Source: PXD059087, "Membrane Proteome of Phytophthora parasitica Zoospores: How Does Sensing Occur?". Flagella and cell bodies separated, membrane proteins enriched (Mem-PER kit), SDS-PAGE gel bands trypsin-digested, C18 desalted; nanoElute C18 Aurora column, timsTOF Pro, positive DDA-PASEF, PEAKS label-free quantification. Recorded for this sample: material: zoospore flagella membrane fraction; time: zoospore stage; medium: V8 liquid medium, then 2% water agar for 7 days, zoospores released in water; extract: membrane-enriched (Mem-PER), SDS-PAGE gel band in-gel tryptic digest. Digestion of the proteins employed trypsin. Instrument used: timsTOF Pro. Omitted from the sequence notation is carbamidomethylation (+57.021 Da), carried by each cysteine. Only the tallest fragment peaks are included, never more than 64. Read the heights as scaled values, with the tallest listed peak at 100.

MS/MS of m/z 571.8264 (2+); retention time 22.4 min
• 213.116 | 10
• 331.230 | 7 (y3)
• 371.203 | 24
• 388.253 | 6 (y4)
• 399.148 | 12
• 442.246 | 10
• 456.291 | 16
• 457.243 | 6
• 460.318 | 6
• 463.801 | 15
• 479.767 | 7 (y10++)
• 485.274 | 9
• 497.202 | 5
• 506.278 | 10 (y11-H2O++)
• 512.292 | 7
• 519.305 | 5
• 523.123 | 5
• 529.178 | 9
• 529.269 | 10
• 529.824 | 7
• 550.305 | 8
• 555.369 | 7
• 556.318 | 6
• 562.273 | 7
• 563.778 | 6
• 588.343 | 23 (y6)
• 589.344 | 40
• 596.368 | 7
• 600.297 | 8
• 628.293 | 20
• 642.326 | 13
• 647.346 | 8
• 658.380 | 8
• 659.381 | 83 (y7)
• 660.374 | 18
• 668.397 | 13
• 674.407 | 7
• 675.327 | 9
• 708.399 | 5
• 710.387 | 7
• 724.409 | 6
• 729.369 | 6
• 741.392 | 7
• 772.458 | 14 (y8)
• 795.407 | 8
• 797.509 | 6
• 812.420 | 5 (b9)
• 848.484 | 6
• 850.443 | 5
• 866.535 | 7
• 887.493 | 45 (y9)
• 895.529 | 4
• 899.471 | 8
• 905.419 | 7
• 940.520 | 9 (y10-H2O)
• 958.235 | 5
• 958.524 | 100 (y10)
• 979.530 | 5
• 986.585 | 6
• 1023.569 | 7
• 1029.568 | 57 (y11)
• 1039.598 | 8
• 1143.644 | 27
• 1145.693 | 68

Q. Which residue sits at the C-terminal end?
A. Lysine, symbol K.

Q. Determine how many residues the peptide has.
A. A total of 12 residues.

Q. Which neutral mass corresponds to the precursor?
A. 1141.638 Da = 2 × (m/z − 1.00728).

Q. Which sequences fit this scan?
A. LAADLAAEGIAK
ID confidence: very strong, 99%

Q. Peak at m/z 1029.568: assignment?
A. The identity of the m/z 1029.568 peak is y11: the last 11 residues (AADLAAEGIAK), charge 1+.

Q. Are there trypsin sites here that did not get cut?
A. The peptide contains none.

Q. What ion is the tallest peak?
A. Peak at m/z 958.524, assigned y10: the last 10 residues (ADLAAEGIAK), charge 1+.